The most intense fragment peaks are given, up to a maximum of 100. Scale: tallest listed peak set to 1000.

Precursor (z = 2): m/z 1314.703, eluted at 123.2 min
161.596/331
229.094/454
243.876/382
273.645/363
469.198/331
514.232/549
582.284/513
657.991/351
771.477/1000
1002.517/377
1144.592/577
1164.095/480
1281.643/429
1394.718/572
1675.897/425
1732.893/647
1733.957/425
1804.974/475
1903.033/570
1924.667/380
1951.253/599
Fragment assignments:
m/z 771.477: y7
m/z 1144.592: y12
m/z 1281.643: y13
m/z 1394.718: y14
m/z 1675.897: y17
m/z 1903.033: y20
m/z 514.232: b6
m/z 229.094: GGN internal
Proposed peptide: ADGGNVLVVAGPALIHSGGGDALAELVR (strong, 90%)
PTMs: none
Molecular formula: C114H190N34O37
Cleavages seen: 7 of 27

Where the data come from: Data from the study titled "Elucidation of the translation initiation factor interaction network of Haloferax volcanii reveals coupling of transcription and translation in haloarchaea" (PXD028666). In terms of species, the sample is from Haloferax volcanii. Nickel-chelating Sepharose affinity eluates dialyzed, trypsin digested, C18 desalted; nanoLC on 50 cm C18 column, Orbitrap Velos Pro, data-dependent CID or HCD MS/MS; Proteome Discoverer SEQUEST search. Sample details: material: cytoplasmic extract, nickel affinity eluate; extract: His6-tag co-affinity isolation, tryptic digest. Proteolysis was carried out with trypsin. Instrument: LTQ Orbitrap Velos; fragmentation: HCD.